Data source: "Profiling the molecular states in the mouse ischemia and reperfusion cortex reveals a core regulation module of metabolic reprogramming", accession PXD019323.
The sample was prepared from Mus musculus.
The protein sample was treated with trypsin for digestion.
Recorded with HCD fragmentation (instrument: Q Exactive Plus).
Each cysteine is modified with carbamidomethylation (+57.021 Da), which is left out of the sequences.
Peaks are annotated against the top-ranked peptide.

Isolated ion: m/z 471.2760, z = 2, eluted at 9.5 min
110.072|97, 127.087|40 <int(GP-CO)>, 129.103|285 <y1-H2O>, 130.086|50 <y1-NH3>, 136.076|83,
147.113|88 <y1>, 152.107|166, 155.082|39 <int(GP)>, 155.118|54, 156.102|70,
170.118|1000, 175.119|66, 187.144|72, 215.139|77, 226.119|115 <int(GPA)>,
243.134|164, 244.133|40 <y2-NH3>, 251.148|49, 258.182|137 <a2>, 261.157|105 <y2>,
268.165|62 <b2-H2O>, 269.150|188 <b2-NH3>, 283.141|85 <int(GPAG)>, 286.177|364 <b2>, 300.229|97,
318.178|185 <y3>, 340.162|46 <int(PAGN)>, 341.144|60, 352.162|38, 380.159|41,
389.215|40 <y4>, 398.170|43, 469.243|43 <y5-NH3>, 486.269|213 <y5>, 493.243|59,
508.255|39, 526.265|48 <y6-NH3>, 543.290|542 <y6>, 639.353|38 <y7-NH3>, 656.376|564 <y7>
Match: AK[hydroxyisobutyryl]LGPAGNK
How sure: very likely, 90%
Modifications: hydroxyisobutyrylation on K2; Precursor mass error: +3.5 ppm; Bond coverage: 7 of 8; From protein: Protein kinase C (Prkca, Q4VA93); Residues: 308-316; Precursor neutral mass: 940.537 Da; Residues whose order the peaks leave open: A1-K2